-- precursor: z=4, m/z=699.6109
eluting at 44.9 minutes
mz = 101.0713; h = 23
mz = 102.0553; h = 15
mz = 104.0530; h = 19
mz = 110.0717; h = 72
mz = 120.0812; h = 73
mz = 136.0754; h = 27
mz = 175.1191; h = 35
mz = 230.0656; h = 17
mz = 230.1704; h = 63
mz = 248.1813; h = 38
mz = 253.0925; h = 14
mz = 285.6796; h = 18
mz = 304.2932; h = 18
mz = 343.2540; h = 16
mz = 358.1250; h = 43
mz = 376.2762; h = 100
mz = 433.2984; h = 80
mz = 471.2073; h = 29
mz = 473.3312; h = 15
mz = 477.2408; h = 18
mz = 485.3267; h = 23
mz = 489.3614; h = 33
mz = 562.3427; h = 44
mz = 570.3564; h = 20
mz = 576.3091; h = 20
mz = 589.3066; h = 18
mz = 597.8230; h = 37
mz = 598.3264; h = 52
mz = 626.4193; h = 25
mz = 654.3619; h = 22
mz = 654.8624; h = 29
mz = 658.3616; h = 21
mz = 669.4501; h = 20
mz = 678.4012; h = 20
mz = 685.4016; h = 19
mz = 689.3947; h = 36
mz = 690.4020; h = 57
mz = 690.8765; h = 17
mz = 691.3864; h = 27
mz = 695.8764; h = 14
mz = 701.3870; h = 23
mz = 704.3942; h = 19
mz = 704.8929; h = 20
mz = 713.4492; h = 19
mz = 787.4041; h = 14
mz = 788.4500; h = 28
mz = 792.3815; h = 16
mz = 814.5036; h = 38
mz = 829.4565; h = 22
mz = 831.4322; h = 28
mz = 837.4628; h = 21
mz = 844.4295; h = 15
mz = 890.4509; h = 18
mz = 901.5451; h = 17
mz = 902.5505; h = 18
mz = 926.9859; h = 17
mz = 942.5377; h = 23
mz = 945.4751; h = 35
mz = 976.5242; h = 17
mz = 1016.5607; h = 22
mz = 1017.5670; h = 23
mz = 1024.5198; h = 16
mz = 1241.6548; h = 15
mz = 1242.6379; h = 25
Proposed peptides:
1. [TMT6plex]-TPTEEGTPTSEQNPFLFQEGK[TMT6plex] [very high]
Molecular formula: C118[13C]8H193N27[15N]2O42; Bonds covered: 10 of 20; Precursor neutral mass: 2794.414 Da
Explained peaks:
mz = 101.0713; h = 23; ion = immonium Q
mz = 102.0553; h = 15; ion = immonium E
mz = 104.0530; h = 19; ion = ?
mz = 110.0717; h = 72; ion = ?
mz = 120.0812; h = 73; ion = immonium F
mz = 136.0754; h = 27; ion = ?
mz = 175.1191; h = 35; ion = ?
mz = 230.0656; h = 17; ion = ?
mz = 230.1704; h = 63; ion = tag ion
mz = 248.1813; h = 38; ion = ?
mz = 253.0925; h = 14; ion = ?
mz = 285.6796; h = 18; ion = ?
mz = 304.2932; h = 18; ion = ?
mz = 343.2540; h = 16; ion = ?
mz = 358.1250; h = 43; ion = ?
mz = 376.2762; h = 100; ion = y_1
mz = 433.2984; h = 80; ion = y_2
mz = 471.2073; h = 29; ion = ?
mz = 473.3312; h = 15; ion = ?
mz = 477.2408; h = 18; ion = ?
mz = 485.3267; h = 23; ion = ?
mz = 489.3614; h = 33; ion = ?
mz = 562.3427; h = 44; ion = y_3
mz = 570.3564; h = 20; ion = ?
mz = 576.3091; h = 20; ion = ?
mz = 589.3066; h = 18; ion = ?
mz = 597.8230; h = 37; ion = ?
mz = 598.3264; h = 52; ion = ?
mz = 626.4193; h = 25; ion = ?
mz = 654.3619; h = 22; ion = ?
mz = 654.8624; h = 29; ion = y_9^2
mz = 658.3616; h = 21; ion = b_4
mz = 669.4501; h = 20; ion = ?
mz = 678.4012; h = 20; ion = ?
mz = 685.4016; h = 19; ion = ?
mz = 689.3947; h = 36; ion = ?
mz = 690.4020; h = 57; ion = y_4
mz = 690.8765; h = 17; ion = ?
mz = 691.3864; h = 27; ion = ?
mz = 695.8764; h = 14; ion = ?
mz = 701.3870; h = 23; ion = ?
mz = 704.3942; h = 19; ion = ?
mz = 704.8929; h = 20; ion = ?
mz = 713.4492; h = 19; ion = ?
mz = 787.4041; h = 14; ion = b_5
mz = 788.4500; h = 28; ion = ?
mz = 792.3815; h = 16; ion = ?
mz = 814.5036; h = 38; ion = ?
mz = 829.4565; h = 22; ion = ?
mz = 831.4322; h = 28; ion = ?
mz = 837.4628; h = 21; ion = y_5
mz = 844.4295; h = 15; ion = b_6
mz = 890.4509; h = 18; ion = ?
mz = 901.5451; h = 17; ion = ?
mz = 902.5505; h = 18; ion = ?
mz = 926.9859; h = 17; ion = ?
mz = 942.5377; h = 23; ion = ?
mz = 945.4751; h = 35; ion = b_7
mz = 976.5242; h = 17; ion = ?
mz = 1016.5607; h = 22; ion = ?
mz = 1017.5670; h = 23; ion = ?
mz = 1024.5198; h = 16; ion = b_8-H2O
mz = 1241.6548; h = 15; ion = ?
mz = 1242.6379; h = 25; ion = ?

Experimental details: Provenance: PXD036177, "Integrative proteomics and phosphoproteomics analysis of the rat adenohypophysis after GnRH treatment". Sample organism: Rattus norvegicus. Sample details: material: adenohypophysis; multiplexed conditions: negative control and GnRH (gonadorelin) treated. The proteins underwent trypsin digestion. Run on Q Exactive HF, fragmented with HCD.